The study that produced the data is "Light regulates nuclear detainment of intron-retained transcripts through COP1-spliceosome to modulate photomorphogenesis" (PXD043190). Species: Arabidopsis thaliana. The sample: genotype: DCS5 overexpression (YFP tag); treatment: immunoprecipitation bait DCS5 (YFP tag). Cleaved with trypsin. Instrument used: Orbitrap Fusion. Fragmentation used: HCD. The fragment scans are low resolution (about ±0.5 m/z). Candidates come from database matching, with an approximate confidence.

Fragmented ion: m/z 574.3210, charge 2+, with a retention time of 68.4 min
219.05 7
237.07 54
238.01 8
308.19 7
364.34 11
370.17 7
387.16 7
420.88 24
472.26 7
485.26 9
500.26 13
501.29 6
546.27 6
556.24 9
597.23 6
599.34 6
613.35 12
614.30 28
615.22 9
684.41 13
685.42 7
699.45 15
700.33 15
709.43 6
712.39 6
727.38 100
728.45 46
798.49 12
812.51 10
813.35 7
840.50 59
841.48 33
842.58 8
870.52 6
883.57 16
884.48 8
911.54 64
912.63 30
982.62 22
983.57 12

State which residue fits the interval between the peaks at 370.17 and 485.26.
Spacing 115.09 -> aspartate (D), residue mass 115.03.

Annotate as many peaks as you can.
ion	m/z
y2-H2O	219.05
y2	237.07
y3	308.19
b7²⁺	364.34
b4	370.17
b8²⁺	420.88
b5	485.26
b6-NH3	597.23
b6	614.30
b6+i	615.22
b7-H2O	709.43
b7	727.38
b7+i	728.45
a8	812.51
b8	840.50
b8+i	841.48
b9	911.54
b9+i	912.63
b10	982.62
b10+i	983.57

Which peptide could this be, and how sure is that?
1) KVAADEILAAF: 99%

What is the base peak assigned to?
The signal at m/z 727.38 corresponds to b7, namely the first 7 residues (KVAADEI), charge 1+.

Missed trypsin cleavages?
Missed after K1; count 1.

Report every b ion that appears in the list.
b4, b5, b6, b7, b8, b9 and b10.